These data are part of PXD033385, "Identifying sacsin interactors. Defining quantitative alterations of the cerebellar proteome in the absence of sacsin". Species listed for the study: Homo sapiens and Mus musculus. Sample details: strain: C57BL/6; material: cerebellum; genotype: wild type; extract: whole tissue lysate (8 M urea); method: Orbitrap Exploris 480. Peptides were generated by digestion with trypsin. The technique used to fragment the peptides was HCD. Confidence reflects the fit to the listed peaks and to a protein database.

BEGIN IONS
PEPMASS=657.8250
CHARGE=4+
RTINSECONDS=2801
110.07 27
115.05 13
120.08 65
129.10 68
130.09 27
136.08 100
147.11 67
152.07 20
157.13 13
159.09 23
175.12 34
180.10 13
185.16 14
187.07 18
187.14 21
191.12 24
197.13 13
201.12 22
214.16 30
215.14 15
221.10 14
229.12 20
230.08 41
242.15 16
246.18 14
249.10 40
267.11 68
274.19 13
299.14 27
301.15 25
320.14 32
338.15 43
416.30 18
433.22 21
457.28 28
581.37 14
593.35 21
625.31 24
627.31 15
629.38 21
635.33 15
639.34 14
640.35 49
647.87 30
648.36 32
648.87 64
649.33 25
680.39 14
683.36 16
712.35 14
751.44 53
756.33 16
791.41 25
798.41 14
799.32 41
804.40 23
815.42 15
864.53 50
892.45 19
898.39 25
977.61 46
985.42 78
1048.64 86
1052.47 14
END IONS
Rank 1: AFWDVHRPVPGC[Carbamidomethyl]VNTTEMDIRK (60%)
Measured neutral mass: 2627.271 Da
Peak annotations: 129.10 [y1-H2O], 147.11 [y1], 120.08 [immonium F], 110.07 [immonium H], 130.09 [y1-NH3], 791.41 [y6], 191.12 [a2], 159.09 [immonium W], 892.45 [y7], 416.30 [y3], 712.35 [y12^2]
Another precursor seems to contribute: EHALLAYTLGVK, charge 2, m/z 657.87; its peaks: 246.18 [y2], 267.11 [b2], 338.15 [b3], 680.39 [y6], 798.41 [b7], 1048.64 [y10]